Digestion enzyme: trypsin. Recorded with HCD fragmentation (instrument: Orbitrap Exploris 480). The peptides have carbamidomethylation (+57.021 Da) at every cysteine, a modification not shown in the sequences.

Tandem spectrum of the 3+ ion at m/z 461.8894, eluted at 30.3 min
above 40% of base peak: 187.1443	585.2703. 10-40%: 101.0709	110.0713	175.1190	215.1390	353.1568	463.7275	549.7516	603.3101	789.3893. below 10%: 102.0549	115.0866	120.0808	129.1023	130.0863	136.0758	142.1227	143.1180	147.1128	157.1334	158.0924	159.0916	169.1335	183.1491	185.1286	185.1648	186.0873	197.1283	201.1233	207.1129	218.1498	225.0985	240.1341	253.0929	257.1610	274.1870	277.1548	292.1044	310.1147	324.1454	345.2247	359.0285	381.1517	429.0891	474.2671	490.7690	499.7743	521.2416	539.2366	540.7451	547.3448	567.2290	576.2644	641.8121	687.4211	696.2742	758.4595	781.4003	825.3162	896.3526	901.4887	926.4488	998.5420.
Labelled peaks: 175.1190 -> y1, 274.1870 -> y2, 345.2247 -> y3, 474.2671 -> y4, 603.3101 -> y5, 789.3893 -> y6, 926.4488 -> y7, 463.7275 -> y7(2+), 521.2416 -> y8(2+), 549.7516 -> y9(2+), 585.2703 -> y10(2+), 641.8121 -> y11(2+), 215.1390 -> b2, 158.0924 -> y1-17, 257.1610 -> y2-17, 540.7451 -> y9-18(2+), 576.2644 -> y10-18(2+), 197.1283 -> b2-18, 187.1443 -> a2, 157.1334 -> internal LA-28, 185.1286 -> internal LA, 225.0985 -> internal DH-28, 253.0929 -> internal DH, 310.1147 -> internal GDH, 324.1454 -> internal HW, 381.1517 -> internal AGDH, 102.0549 -> imm(E), 110.0713 -> imm(H), 159.0916 -> imm(W)
Putative peptide: TLAGDHWEEAVR
Probability correct: 90%
Other contenders: -
Molecular formula: C60H90N18O20
Monoisotopic mass: 1382.6579 Da
Mass error: -8.3 ppm
Share of listed intensity explained: 74%
Source protein: Methyltransferase domain-containing protein (OHA16_01760, A0ABZ1TVB6)
Residues: 162-173